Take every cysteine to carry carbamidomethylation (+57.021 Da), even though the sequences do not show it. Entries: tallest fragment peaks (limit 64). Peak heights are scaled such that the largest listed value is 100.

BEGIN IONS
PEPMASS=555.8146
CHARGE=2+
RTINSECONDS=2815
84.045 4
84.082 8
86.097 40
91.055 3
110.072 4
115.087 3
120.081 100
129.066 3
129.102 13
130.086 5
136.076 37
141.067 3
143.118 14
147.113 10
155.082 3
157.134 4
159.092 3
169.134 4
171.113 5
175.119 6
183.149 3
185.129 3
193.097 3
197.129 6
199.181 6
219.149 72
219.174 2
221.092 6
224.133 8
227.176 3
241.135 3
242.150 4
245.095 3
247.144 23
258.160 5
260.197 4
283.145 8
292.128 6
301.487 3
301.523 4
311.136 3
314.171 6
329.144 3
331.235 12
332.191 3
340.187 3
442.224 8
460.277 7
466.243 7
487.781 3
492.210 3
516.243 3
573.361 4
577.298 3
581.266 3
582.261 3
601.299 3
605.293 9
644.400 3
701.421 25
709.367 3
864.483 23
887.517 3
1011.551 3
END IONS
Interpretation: VFYGAIEAIK (near certain)
PTMs: none | Chemical formula: C54H83N11O14 | Precursor mass error: +2.3 ppm | Explained intensity: 73% | Bond coverage: 9 of 9 | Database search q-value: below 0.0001 | Stretches of unproven order: none
Peaks accounted for:
* 120.081 = F immonium
* 219.149 = a2+
* 86.097 = L/I immonium
* 136.076 = Y immonium
* 701.421 = y7+
* 247.144 = b2+
* 864.483 = y8+
* 129.102 = y1-H2O+
* 331.235 = y3+
* 147.113 = y1+
* 84.082 = K-NH3 immonium
* 460.277 = y4+
* 292.128 = int. YGA
* 314.171 = int. AIE
* 221.092 = int. YG
* 130.086 = y1-NH3+
* 84.045 = E-H2O immonium
* 260.197 = y2+
* 573.361 = y5+
* 242.150 = int. GAI
* 157.134 = int. AI-CO
* 644.400 = y6+
* 129.066 = int. GA
* 1011.551 = y9+
* 193.097 = int. YG-CO
* 185.129 = int. AI

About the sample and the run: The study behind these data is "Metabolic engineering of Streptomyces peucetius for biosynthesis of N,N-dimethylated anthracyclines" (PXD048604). The sample is from Streptomyces peucetius subsp. caesius. Proteins were cut into peptides with trypsin. Acquisition: HCD on Q Exactive HF.